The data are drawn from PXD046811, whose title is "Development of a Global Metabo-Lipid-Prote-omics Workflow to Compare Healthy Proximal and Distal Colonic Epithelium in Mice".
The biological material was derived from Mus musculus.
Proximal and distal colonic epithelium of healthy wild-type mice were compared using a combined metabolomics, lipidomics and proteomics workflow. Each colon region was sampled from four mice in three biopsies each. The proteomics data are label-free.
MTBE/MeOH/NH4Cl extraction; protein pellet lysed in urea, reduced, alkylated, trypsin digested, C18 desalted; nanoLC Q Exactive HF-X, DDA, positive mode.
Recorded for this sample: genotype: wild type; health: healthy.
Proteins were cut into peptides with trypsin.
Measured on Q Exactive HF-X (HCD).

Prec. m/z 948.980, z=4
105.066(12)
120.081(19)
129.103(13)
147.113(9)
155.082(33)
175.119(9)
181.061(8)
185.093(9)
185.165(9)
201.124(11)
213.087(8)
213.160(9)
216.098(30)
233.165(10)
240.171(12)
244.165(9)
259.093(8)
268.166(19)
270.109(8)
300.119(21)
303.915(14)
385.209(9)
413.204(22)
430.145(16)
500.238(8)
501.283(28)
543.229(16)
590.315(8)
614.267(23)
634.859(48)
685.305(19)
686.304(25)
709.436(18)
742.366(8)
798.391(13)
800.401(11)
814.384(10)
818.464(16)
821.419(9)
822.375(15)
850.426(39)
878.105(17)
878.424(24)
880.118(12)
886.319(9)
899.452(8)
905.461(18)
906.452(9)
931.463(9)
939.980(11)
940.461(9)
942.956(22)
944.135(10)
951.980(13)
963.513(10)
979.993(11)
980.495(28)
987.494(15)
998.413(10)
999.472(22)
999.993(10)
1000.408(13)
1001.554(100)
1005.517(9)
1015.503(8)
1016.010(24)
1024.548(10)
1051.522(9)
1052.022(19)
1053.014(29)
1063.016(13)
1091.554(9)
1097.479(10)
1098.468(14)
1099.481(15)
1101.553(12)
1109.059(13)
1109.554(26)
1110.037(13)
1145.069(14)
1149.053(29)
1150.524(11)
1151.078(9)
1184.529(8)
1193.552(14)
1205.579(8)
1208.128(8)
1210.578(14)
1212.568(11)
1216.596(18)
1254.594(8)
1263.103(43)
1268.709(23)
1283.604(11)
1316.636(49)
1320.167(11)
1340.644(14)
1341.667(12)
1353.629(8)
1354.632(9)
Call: FLELSKEDELHPELESLDGDLDPGLPSTEDVILK [probable, 90%]
Mods: none | Calculated monoisotopic mass: 3791.8881 Da | Explained intensity: 28% | Backbone bonds with an ion: 10 of 33 | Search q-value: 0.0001 | From protein: ARF GTPase-activating protein GIT1 (Git1, Q68FF6) | Location: 624-657 | Residues whose order the peaks leave open: F1-S5, K6-H11, P12-E15, S16-L17, G19-D20, P23-L25, P26-L33
What each peak is: imm F at 120.08; y1-H2O at 129.10; y1 at 147.11; a2 at 233.17; internal PGL at 268.17; internal DPG at 270.11; y9²⁺ at 501.28; b5 at 590.32; y12²⁺ at 634.86; b15²⁺ at 905.46; b25³⁺ at 931.46; y18-H2O²⁺ at 939.98; b16-NH3²⁺ at 940.46; y9 at 1001.55; b17²⁺ at 1005.52; b18²⁺ at 1063.02; b20²⁺ at 1149.05; b21²⁺ at 1205.58; b22-NH3²⁺ at 1254.59; b22²⁺ at 1263.10; y12 at 1268.71; b11 at 1341.67